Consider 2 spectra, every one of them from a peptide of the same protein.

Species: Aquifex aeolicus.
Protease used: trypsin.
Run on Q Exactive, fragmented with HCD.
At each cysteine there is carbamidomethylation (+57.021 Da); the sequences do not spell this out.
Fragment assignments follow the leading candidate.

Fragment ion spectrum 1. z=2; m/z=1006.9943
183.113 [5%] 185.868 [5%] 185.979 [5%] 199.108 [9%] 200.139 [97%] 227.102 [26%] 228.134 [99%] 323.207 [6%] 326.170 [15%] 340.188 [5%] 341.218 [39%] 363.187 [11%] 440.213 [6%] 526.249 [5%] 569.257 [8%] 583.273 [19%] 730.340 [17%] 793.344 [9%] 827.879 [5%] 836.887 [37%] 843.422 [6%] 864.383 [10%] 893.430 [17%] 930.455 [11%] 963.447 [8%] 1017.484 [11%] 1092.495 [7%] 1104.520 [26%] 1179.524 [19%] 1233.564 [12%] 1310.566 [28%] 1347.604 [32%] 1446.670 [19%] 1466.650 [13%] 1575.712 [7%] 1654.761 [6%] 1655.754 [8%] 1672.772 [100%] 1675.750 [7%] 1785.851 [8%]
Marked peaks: 363.187 -> y3+ | 526.249 -> y4+ | 583.273 -> y5+ | 730.340 -> y6+ | 843.422 -> y7+ | 930.455 -> y8+ | 1017.484 -> y9+ | 1104.520 -> y10+ | 1233.564 -> y11+ | 1347.604 -> y12+ | 1446.670 -> y13+ | 1575.712 -> y14+ | 1672.772 -> y15+ | 836.887 -> y15++ | 1785.851 -> y16+ | 893.430 -> y16++ | 228.134 -> b2+ | 341.218 -> b3+ | 1654.761 -> y15-H2O+ | 1655.754 -> y15-NH3+ | 827.879 -> y15-H2O++ | 323.207 -> b3-H2O+ | 200.139 -> a2+ | 199.108 -> int PE-CO | 227.102 -> int PE | 326.170 -> int PEV | 340.188 -> int LPE | 440.213 -> int PEVN | 569.257 -> int PEVNE
ID: NILPEVNESSSLFGYTDK - 99%

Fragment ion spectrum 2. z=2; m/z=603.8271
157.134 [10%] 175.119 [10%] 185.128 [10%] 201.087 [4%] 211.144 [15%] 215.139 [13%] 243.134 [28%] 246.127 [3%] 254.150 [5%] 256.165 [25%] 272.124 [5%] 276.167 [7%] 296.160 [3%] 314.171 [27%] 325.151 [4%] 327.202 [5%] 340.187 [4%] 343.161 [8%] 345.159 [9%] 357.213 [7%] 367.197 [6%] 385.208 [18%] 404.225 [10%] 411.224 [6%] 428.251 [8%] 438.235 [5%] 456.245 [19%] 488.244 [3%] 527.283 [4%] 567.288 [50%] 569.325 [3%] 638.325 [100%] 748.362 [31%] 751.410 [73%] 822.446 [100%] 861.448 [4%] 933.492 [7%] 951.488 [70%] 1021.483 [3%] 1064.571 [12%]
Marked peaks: 175.119 -> y1+ | 276.167 -> y2+ | 404.225 -> y3+ | 567.288 -> y4+ | 638.325 -> y5+ | 751.410 -> y6+ | 822.446 -> y7+ | 951.488 -> y8+ | 1064.571 -> y9+ | 256.165 -> b3+ | 385.208 -> b4+ | 456.245 -> b5+ | 569.325 -> b6+ | 367.197 -> b4-H2O+ | 438.235 -> b5-H2O+ | 357.213 -> a4+ | 428.251 -> a5+ | 201.087 -> int EA | 215.139 -> int LE-CO | 243.134 -> int LE | 296.160 -> int ALE-H2O | 314.171 -> int ALE
ID: AALEAIAYQTR - 99%
Probably co-isolated: IACLPYPSER [z=2] - 185.128 -> b2+ | 345.159 -> b3+ | 488.244 -> y4+ | 748.362 -> y6+ | 861.448 -> y7+ | 1021.483 -> y8+

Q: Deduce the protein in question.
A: Glycerol kinase (glpK, O66746).

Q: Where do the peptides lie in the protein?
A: NILPEVNESSSLFGYTDK (206-223), AALEAIAYQTR (371-381).

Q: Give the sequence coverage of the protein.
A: 29 of 492 residues (6%).